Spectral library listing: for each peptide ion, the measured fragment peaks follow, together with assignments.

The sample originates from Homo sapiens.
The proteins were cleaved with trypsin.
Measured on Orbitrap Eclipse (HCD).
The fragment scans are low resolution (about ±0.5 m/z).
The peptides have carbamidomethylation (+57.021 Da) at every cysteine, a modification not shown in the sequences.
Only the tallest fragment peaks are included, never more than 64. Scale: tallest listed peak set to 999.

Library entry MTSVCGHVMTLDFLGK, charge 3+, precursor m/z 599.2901
104.04:261[imm(M)]  110.01:226[imm(H)]  120.20:158[imm(F)]  129.10:150[y1-H2O]  147.21:133[y1]
160.08:219  173.09:999  175.22:111  201.16:210  204.07:272[y2]
205.20:162  209.19:132  229.09:206  233.06:120[b2]  234.13:334
326.74:118  337.07:113  385.05:169  455.81:202  464.46:194[y4]
466.24:177  484.78:176  511.64:139  548.99:169  564.13:145
566.37:136  577.88:127  579.48:114  580.98:174[y10 2+]  586.45:181
590.87:123  619.16:157  621.07:123  629.28:118  638.85:126
677.46:281  685.19:170  688.97:114  747.39:138  750.95:172
754.87:134  771.31:116  780.63:121  782.69:575[y14 2+]  783.52:141
785.66:227  790.46:278  792.72:129  794.38:115  795.36:115
799.25:266  800.18:359  809.37:121  815.39:143  833.62:612
834.43:140  842.95:217  910.45:135  911.54:164  924.52:151[y8]
973.56:142  998.63:212  1023.51:134[y9]  1049.39:206
Certainty: 0.99

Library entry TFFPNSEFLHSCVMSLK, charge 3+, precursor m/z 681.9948
120.06:692[imm(F)]  130.28:104  147.06:265[y1]  159.21:104  184.16:100
201.03:102  221.22:999[a2]  222.09:119  242.08:98  249.15:700[b2]
250.05:123  260.25:99[y2]  267.26:126  312.16:104  329.03:98
374.58:129  429.10:119  458.48:135  470.09:113  478.50:116[y4]
493.24:96[b4]  544.55:120  549.99:157  565.10:101  567.74:119
577.51:200[y5]  581.25:127  594.92:139  599.22:126  651.45:114
654.46:118[b11 2+]  672.97:120  676.22:110  711.04:100  721.39:130
738.45:97  767.69:178  776.82:305[y13 2+]  781.86:127  816.25:241
819.20:110  820.19:111  824.61:199[y7]  825.32:769[y14 2+]  826.18:351
827.27:146  832.31:97  838.07:137  842.10:116  874.95:158
880.27:187  890.59:161  898.49:124[y15 2+]  899.64:341  917.00:142
925.34:120  937.80:143  961.47:108[y8]  993.35:152  1074.44:117[y9]
1205.64:145  1221.55:193[y10]  1536.28:160  1552.70:106
Certainty: 0.99

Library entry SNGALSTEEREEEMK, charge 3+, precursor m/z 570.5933
103.98:65[imm(M)]  105.05:71  129.01:203[y1-H2O]  130.10:125  147.17:251[y1]
156.96:116  167.08:55  174.03:65[a2]  184.98:168[b2-NH3]  202.06:199[b2]
241.06:98[b3-H2O]  242.01:101[b3-NH3]  243.13:68  259.07:228[b3]  260.14:70
278.13:203[y2]  285.12:433  286.07:64  312.12:53[b4-H2O]  313.08:244[b4-NH3]
377.35:66  389.05:52  399.23:55  407.19:75[y3]  426.24:50[b5-NH3]
455.06:57  473.18:51  495.61:50  538.04:85  538.97:65
544.98:50  564.23:111  590.64:116[y9 2+]  591.35:140  600.27:74
634.25:485[y10 2+]  634.88:451  668.46:54  673.29:54  691.05:955[y11 2+]
691.88:170  692.88:56  708.11:63  724.77:54  726.57:383[y12 2+]
734.13:51  737.46:50  745.96:76[y13-H2O 2+]  755.02:999[y13 2+]  755.85:188
789.67:50  794.62:128  803.57:97  812.32:85[y14 2+]  865.41:67
975.46:50  990.46:181  991.37:69  1079.53:53[y8]  1103.42:103
1104.41:51  1121.44:75  1232.58:57  1267.62:81[y10]
Certainty: 0.99